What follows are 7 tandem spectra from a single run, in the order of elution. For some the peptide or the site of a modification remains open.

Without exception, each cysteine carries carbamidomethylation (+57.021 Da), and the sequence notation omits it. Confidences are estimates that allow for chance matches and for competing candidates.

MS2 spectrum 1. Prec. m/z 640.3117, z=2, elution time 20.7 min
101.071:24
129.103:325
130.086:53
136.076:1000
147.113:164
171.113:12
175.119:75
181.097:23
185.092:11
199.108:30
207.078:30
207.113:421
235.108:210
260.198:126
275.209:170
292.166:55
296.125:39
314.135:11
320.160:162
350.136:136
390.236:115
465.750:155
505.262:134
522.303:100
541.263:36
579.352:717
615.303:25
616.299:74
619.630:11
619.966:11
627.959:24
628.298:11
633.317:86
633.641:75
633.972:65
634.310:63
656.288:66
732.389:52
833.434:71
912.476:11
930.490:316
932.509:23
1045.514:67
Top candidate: YADPTVQN(deam)DKK, confident, 98%
Matched intensity: 71% | Cleavages seen: 9 of 10 | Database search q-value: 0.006 | Order taken from the database: Y1-A2
Fragment assignments: {"101.071": "Q immonium", "129.103": "y1-H2O", "130.086": "y1-NH3", "136.076": "Y immonium", "147.113": "y1", "171.113": "int PT-CO", "181.097": "int PT-H2O", "199.108": "int PT", "207.113": "a2", "235.108": "b2", "275.209": "y2", "296.125": "int DPT-H2O", "314.135": "int DPT", "350.136": "b3", "390.236": "y3", "465.750": "y8++", "505.262": "y4", "541.263": "int PTVQN(deam)", "615.303": "y5-H2O", "616.299": "y5-NH3", "633.317": "y5", "656.288": "int PTVQN(deam)D", "732.389": "y6", "833.434": "y7", "912.476": "y8-H2O", "930.490": "y8", "1045.514": "y9"}

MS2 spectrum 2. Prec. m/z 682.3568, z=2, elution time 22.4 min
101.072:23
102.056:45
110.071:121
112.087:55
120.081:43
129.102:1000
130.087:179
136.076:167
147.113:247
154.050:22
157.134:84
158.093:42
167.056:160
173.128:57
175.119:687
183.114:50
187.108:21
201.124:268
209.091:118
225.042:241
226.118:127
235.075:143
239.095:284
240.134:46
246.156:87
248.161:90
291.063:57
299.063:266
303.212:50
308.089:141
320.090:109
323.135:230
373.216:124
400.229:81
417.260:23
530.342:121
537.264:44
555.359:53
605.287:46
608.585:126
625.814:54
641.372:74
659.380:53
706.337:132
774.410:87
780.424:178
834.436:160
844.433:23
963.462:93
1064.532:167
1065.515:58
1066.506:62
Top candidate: ISVTEKTTEEAR, confident, 99%
Matched intensity: 28% | Cleavages seen: 9 of 11 | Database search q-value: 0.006 | Order taken from the database: T8-E10
Fragment assignments: {"102.056": "E immonium", "112.087": "R-NH3 immonium", "158.093": "y1-NH3", "173.128": "a2", "175.119": "y1", "183.114": "b2-H2O", "201.124": "b2", "246.156": "y2", "605.287": "y5", "625.814": "y11++", "706.337": "y6", "834.436": "y7", "963.462": "y8", "1064.532": "y9"}

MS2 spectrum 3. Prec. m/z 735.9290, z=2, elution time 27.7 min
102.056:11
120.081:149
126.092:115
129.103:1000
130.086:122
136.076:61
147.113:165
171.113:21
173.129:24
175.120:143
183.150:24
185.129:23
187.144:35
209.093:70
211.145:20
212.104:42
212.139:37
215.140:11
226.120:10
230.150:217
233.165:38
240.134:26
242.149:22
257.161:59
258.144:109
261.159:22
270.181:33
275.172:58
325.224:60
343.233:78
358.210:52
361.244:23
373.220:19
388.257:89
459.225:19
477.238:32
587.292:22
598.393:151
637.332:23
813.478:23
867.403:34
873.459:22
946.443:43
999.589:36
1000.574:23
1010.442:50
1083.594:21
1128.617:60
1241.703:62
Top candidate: TKLQ(deam)SVTNPIIQK, probable, 85% / TKLQSVTN(deam)PIIQK, unlikely, 10%
The peaks do not settle the modification site.
Matched intensity: 66% | Cleavages seen: 8 of 12 | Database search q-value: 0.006 | Order taken from the database: T1-K2, S5-V6, T7-N8, P9-I10
Fragment assignments under the best match: {"129.103": "y1-H2O", "130.086": "y1-NH3", "147.113": "y1", "212.139": "b2-H2O", "230.150": "b2", "257.161": "y2-H2O", "258.144": "y2-NH3", "275.172": "y2", "325.224": "b3-H2O", "343.233": "b3", "388.257": "y3", "598.393": "y5", "813.478": "y7", "873.459": "b8", "999.589": "y9", "1083.594": "b10", "1128.617": "y10", "1241.703": "y11"}

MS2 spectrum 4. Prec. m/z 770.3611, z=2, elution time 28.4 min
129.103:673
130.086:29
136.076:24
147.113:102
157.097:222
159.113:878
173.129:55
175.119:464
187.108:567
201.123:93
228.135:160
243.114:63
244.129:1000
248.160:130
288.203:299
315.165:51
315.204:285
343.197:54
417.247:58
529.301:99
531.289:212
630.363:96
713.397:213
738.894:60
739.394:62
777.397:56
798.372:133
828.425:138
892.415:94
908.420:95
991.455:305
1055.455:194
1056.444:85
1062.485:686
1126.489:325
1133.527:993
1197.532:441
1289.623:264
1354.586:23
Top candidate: SVGVAAM(diox)DM(ox)VNEIR, probable, 90%
Matched intensity: 89% | Cleavages seen: 12 of 13 | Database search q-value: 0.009 | Order taken from the database: S1-V2
Fragment assignments: {"129.103": "int VG-CO", "157.097": "int VG", "159.113": "a2", "175.119": "y1", "187.108": "b2", "228.135": "int GVA", "244.129": "b3", "288.203": "y2", "315.204": "a4", "343.197": "b4", "417.247": "y3", "531.289": "y4", "630.363": "y5", "713.397": "y6-CH4SO", "777.397": "y6", "828.425": "y7-CH4SO", "892.415": "y7", "991.455": "y8-CH4SO", "1055.455": "y8", "1062.485": "y9-CH4SO", "1126.489": "y9", "1133.527": "y10-CH4SO", "1197.532": "y10", "1289.623": "y12-CH4SO"}

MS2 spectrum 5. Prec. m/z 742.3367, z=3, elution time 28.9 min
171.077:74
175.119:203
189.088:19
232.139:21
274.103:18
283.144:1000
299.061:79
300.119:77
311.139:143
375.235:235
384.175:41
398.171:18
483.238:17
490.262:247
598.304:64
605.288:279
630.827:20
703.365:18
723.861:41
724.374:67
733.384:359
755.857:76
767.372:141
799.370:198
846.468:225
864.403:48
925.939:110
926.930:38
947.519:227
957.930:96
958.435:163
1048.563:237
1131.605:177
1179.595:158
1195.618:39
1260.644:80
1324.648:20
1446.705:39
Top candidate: FYSTESGEEM(ox)TTLKDDVTR, likely, 75% / another sequence or form, unlikely, 25%
Fragment assignments: {"171.077": "int ST-H2O", "175.119": "y1", "189.088": "int ST", "274.103": "int ESG", "283.144": "a2", "311.139": "b2", "375.235": "y3", "398.171": "b3", "490.262": "y4", "598.304": "y10++", "605.288": "y5", "723.861": "y13-CH4SO++", "733.384": "y6", "755.857": "y13++", "767.372": "y14-CH4SO++", "799.370": "y14++", "846.468": "y7", "925.939": "y17-CH4SO++", "947.519": "y8", "957.930": "y17++", "958.435": "y17++ 13C", "1048.563": "y9", "1131.605": "y10-CH4SO", "1260.644": "y11-CH4SO", "1324.648": "y11", "1446.705": "y13-CH4SO"}

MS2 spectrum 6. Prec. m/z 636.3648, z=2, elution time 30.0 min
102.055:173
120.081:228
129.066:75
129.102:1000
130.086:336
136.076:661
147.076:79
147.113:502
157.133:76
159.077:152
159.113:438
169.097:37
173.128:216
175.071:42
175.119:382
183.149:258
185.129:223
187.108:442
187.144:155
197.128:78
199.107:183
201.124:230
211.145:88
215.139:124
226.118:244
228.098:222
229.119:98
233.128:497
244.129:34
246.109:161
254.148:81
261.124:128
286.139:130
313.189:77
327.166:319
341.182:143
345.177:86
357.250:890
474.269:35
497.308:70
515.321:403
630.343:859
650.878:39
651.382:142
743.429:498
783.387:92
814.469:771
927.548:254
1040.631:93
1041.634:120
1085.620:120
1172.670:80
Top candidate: VSGTIALN(deam)GTPIK, confident, 99%
Matched intensity: 74% | Cleavages seen: 9 of 12 | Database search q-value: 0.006 | Order taken from the database: V1-S2, G9-T10, P11-I12
Fragment assignments: {"129.102": "y1-H2O", "130.086": "y1-NH3", "147.113": "y1", "157.133": "int IA-CO", "159.077": "int GT", "159.113": "a2", "169.097": "b2-H2O", "183.149": "int PI-CO", "185.129": "int IA", "187.108": "b2", "187.144": "int TI-CO", "197.128": "int TI-H2O", "199.107": "int TP", "201.124": "int LN(deam)-CO", "211.145": "int PI", "215.139": "int TI", "226.118": "b3-H2O", "228.098": "int SGT-H2O", "229.119": "int LN(deam)", "244.129": "b3", "246.109": "int SGT", "286.139": "int LN(deam)G", "327.166": "b4-H2O", "345.177": "b4", "357.250": "y3", "497.308": "y5-H2O", "515.321": "y5", "630.343": "y6", "743.429": "y7", "814.469": "y8", "927.548": "y9", "1085.620": "y11"}

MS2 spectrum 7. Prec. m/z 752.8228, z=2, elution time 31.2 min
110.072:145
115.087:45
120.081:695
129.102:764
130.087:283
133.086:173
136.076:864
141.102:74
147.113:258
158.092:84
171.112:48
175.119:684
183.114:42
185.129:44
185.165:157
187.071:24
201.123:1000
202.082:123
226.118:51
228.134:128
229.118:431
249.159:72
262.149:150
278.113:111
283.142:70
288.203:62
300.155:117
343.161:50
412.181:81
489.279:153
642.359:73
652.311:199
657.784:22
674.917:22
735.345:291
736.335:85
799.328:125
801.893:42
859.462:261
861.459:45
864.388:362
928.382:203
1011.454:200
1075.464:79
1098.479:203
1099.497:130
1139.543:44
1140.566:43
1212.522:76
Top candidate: DLNSFEM(ox)M(diox)GGLSR, probable, 90%
Matched intensity: 54% | Cleavages seen: 9 of 12 | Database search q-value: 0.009 | Order taken from the database: D1-L2, G9-L11
Fragment assignments: {"120.081": "F immonium", "158.092": "y1-NH3", "171.112": "int GL", "175.119": "y1", "201.123": "a2", "202.082": "int NS", "228.134": "int LN", "229.118": "b2", "262.149": "y2", "343.161": "b3", "412.181": "b4-H2O", "489.279": "y5", "652.311": "y6", "735.345": "y7-CH4SO", "799.328": "y7", "864.388": "y8-CH4SO", "928.382": "y8", "1011.454": "y9-CH4SO", "1075.464": "y9"}

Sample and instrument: Sample: Leishmania mexicana MHOM/GT/2001/U1103. The study defines the protein composition of the Leishmania mexicana promastigote flagellum. Promastigotes were deflagellated by calcium shock and mechanical shearing; isolated flagella and deflagellated cell bodies were each split into detergent-soluble and detergent-insoluble fractions, and the four fractions were compared by label-free spectral index quantitation (SINQ) to find proteins enriched in each. Experimental condition: run type: fraction series; time: promastigote stage; material: deflagellated cell bodies; extract: detergent-soluble (1% octylglucoside supernatant); fraction: gel slice 3. The digest was prepared with trypsin. Spectrometer: Q Exactive.